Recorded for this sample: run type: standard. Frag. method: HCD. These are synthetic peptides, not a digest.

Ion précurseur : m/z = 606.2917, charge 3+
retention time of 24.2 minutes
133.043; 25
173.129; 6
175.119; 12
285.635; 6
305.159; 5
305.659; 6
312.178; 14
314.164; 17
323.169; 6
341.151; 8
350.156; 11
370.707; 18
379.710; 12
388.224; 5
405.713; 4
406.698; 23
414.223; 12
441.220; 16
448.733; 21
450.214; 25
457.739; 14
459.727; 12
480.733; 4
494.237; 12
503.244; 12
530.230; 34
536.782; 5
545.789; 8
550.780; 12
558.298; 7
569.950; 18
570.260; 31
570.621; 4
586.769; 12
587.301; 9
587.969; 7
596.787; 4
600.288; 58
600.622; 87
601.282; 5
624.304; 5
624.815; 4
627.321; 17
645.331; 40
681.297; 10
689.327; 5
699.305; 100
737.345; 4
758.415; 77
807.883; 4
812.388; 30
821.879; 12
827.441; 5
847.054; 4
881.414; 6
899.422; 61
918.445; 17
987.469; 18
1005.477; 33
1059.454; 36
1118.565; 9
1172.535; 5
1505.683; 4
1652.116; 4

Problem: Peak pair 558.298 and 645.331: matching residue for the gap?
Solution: Gap of 87.033 observed, consistent with residue mass 87.032 for serine (S).

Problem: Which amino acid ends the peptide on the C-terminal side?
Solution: The residue is arginine (R).

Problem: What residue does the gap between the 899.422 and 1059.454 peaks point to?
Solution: The gap comes to 160.032. The residue that fits is cysteine (C) with carbamidomethylation, residue mass 160.031.

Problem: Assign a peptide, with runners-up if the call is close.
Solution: RLSNSSLC(cam)SIEEEHR (almost certain)

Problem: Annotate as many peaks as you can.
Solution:
* 133.043 = imm(C(cam))
* 175.119 = y1
* 285.635 = y4++
* 312.178 = y2
* 314.164 = b6-H2O++
* 323.169 = b6++
* 341.151 = y5-H2O++
* 350.156 = y5++
* 370.707 = b7-H2O++
* 379.710 = b7++
* 406.698 = y6++
* 441.220 = y3
* 450.214 = y7++
* 459.727 = b8++
* 494.237 = b9-H2O++
* 503.244 = b9++
* 530.230 = y8++
* 550.780 = b10-H2O++
* 558.298 = b5
* 570.260 = y4
* 586.769 = y9++
* 600.288 = p-H2O+++
* 600.622 = p-H2O+++ M+1
* 624.304 = b11++
* 627.321 = b6-H2O
* 645.331 = b6
* 681.297 = y5-H2O
* 699.305 = y5
* 758.415 = b7
* 812.388 = y6
* 821.879 = b14++
* 881.414 = y7-H2O
* 899.422 = y7
* 918.445 = b8
* 987.469 = b9-H2O
* 1005.477 = b9
* 1059.454 = y8
* 1118.565 = b10
* 1172.535 = y9
* 1505.683 = b13

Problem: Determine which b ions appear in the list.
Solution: b5, b6, b7, b8, b9, b10, b11, b13 and b14.